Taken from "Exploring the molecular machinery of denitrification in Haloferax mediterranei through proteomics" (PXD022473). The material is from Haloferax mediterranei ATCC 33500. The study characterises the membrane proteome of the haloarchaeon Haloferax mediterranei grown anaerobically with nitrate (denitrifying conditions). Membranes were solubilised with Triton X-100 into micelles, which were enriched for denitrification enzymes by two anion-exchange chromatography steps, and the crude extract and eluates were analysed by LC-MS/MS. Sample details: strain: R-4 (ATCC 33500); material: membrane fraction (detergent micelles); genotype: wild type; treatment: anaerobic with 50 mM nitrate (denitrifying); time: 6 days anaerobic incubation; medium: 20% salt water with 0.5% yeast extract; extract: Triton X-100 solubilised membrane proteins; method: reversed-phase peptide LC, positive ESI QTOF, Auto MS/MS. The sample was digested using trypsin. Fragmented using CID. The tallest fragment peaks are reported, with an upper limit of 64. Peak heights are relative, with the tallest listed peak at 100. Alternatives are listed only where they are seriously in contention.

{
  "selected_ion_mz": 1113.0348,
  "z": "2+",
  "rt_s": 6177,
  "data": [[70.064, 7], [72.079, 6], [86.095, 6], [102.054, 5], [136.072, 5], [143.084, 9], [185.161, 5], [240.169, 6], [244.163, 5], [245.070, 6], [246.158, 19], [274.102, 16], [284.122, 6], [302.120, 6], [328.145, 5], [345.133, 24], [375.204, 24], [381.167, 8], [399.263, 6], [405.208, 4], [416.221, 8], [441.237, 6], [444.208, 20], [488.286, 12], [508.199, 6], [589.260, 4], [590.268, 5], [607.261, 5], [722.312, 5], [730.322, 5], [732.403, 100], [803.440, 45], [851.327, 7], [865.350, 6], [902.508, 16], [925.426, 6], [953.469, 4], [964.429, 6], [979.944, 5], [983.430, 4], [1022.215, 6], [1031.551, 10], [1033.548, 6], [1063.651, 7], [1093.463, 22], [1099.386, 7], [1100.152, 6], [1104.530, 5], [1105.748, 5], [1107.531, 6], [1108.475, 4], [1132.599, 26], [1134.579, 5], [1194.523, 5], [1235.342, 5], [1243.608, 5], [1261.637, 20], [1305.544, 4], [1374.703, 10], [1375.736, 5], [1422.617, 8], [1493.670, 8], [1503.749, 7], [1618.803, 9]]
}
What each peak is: 246.158: y(2) +AR, 375.204: y(3) +E, 488.286: y(4) +L, 732.403: y(6) +PF, 803.440: y(7) +A, 902.508: y(8) +V, 1031.551: y(9) +E, 1132.599: y(10) +T, 1261.637: y(11) +E, 1374.703: y(12) +L, 1503.749: y(13) +E, 1618.803: y(14) +D, 444.208: b(5), 607.261: b(6) +Y, 722.312: b(7) +D, 851.327: b(8) +E, 964.429: b(9) +L, 1093.463: b(10) +E, 1194.523: b(11) +T, 1422.617: b(13) +EV, 1493.670: b(14) +A, 1243.608: y(11)-H2O, 953.469: y(17)-H2O++, 284.122: b(3)-H2O, 589.260: b(6)-H2O, 1305.544: b(12)-H2O, 1104.530: p-NH3++, 274.102: SDA internal, 70.064: immonium P, 72.079: immonium V, 86.095: immonium L/I, 102.054: immonium E
Best match: VSDAAYDELETEVAPFLEAR [99%]
Chemical formula: C98H149N23O36
Calculated monoisotopic mass: 2224.0536 Da
Error: +0.7 ppm
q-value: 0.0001
Source protein: Cobyrinic acid ac-diamide synthase (pta, I3R3A5)
Residues: 176-195
Taxon: Haloferax mediterranei
Precursor neutral mass: 2224.055 Da
Residues the ladder does not order: V1-A5, P15-F16, A19-R20